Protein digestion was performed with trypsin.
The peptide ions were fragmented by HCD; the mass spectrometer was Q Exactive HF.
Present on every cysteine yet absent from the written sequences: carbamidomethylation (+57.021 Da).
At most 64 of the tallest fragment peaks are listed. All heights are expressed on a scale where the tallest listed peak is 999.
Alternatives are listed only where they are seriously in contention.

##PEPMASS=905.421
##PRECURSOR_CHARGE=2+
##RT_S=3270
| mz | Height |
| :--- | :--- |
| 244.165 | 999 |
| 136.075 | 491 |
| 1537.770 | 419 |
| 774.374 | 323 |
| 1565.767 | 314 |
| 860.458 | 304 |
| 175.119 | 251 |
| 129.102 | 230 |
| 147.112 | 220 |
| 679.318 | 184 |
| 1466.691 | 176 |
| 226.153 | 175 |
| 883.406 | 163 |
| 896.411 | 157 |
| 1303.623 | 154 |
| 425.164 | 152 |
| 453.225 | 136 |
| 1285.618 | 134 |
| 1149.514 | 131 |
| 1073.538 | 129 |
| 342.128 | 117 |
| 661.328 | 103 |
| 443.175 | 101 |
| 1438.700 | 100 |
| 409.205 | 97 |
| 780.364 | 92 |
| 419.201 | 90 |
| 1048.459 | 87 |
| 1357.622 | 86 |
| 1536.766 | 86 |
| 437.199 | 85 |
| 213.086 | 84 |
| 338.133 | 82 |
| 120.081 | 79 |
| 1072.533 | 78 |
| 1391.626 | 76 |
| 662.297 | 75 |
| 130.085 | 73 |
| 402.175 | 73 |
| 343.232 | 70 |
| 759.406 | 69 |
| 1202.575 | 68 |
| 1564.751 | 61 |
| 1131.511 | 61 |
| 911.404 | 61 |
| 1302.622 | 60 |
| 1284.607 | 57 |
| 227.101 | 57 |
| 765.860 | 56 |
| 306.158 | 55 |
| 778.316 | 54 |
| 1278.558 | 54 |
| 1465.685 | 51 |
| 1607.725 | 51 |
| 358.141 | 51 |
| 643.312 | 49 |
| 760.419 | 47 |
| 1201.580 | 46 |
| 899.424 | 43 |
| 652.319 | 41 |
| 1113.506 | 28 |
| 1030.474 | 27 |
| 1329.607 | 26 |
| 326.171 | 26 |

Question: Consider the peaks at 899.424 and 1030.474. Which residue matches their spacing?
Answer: The difference is 131.050, which corresponds to methionine (M), residue mass 131.040.

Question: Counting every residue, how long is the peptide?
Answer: Residue count: 14.

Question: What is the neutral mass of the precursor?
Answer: 1808.827 Da, where the mass equals 2 times (m/z − 1.00728).

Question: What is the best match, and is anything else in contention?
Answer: FDRLETHMTPEMFR - almost certain, 99%

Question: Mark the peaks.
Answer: {"F immonium": 120.081, "y1": 175.119, "int(PEM)": 358.141, "b3-NH3": 402.175, "b3": 419.201, "y3": 453.225, "b5-H2O": 643.312, "b5": 661.328, "y5-NH3": 662.297, "y5": 679.318, "y12-NH3(2+)": 765.860, "y12(2+)": 774.374, "y6": 780.364, "p-H2O(2+)": 896.411, "b7": 899.424, "y7": 911.404, "b8": 1030.474, "y8": 1048.459, "b9-H2O": 1113.506, "b9": 1131.511, "y9": 1149.514, "y10": 1278.558, "b11": 1357.622, "y11": 1391.626}

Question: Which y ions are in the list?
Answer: y1, y3, y5, y6, y7, y8, y9, y10, y11 and y12.

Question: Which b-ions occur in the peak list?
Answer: b3, b5, b7, b8, b9 and b11.

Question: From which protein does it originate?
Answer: ATP-dependent RNA helicase A (Dhx9, O70133), residues 784 to 797.

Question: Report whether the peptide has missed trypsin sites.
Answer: missed=1; after R3.